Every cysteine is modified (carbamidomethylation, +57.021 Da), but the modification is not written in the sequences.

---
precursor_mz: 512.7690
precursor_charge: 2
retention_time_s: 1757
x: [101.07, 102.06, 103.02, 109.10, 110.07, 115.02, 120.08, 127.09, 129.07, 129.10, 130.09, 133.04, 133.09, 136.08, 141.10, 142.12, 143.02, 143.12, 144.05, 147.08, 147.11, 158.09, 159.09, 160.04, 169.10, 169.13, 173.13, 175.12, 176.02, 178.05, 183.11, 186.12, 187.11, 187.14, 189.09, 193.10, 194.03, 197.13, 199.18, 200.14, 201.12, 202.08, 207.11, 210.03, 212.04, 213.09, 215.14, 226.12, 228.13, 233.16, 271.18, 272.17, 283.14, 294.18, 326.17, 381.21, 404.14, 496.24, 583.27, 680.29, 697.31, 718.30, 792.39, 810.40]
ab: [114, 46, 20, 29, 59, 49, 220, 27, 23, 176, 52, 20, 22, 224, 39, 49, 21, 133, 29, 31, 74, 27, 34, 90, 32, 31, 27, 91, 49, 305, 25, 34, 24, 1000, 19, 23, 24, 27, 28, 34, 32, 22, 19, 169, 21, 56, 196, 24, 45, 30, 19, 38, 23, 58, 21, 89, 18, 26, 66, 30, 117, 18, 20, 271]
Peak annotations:
a2 187.14
y7 810.40
immonium F 120.08
b2 215.14
y1-H2O 129.10
y6 697.31
y3 381.21
y1 147.11
y5 583.27
y2 294.18
y1-NH3 130.09
int IN 228.13
int IN-CO 200.14
y6-NH3 680.29
b2-H2O 197.13
y4 496.24
int NS 202.08
y7-H2O 792.39
int NSDS 404.14
Assignment: TIINSDSFK
How sure: very strong, 99%
Modifications: none
Calculated monoisotopic mass: 1023.5237 Da
Error: -0.2 ppm
Intensity explained: 53%
Bonds covered: 7 of 8
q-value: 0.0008
Protein match: Cubilin (BOX15_Mlig033701g1, A0A267F135)
Species: Macrostomum lignano
Measured neutral mass: 1023.523 Da

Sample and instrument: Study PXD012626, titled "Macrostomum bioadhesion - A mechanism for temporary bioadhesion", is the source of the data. The specimen is from Macrostomum lignano. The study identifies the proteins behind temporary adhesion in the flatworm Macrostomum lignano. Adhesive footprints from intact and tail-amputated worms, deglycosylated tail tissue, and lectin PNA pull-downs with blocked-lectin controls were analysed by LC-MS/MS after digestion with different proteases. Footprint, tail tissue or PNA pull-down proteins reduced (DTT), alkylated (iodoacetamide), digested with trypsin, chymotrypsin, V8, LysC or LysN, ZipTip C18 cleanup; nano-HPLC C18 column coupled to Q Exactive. Conditions of this sample: strain: DV1; material: adhesive footprints. The proteins had been digested by trypsin. Instrument: Q Exactive; fragmentation: HCD.